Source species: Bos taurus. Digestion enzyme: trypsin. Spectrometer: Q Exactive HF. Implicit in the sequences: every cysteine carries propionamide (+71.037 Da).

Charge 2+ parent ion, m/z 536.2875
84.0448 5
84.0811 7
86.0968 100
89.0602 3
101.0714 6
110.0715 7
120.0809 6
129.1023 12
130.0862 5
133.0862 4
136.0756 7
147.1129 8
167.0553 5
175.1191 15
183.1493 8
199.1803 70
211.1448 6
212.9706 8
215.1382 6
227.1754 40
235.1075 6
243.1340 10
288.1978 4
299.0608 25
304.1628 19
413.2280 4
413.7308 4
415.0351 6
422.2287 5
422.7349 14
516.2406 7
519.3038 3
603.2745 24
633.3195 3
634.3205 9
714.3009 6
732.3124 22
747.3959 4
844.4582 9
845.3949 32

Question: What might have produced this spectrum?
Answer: LLLESPDER
Probability: 99%

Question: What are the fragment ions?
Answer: [(84.0448, "E-H2O immonium"), (86.0968, "L/I immonium"), (175.1191, "y1+"), (199.1803, "a2+"), (215.1382, "internal LE-CO"), (227.1754, "b2+"), (243.1340, "internal LE"), (304.1628, "y2+"), (516.2406, "y4+"), (603.2745, "y5+"), (714.3009, "y6-H2O+"), (732.3124, "y6+"), (845.3949, "y7+")]

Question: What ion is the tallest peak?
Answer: The m/z 86.0968 peak is L/I immonium, meaning the immonium ion of leucine or isoleucine.

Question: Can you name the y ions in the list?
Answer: y1, y2, y4, y5, y6 and y7.

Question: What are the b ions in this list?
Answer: b2.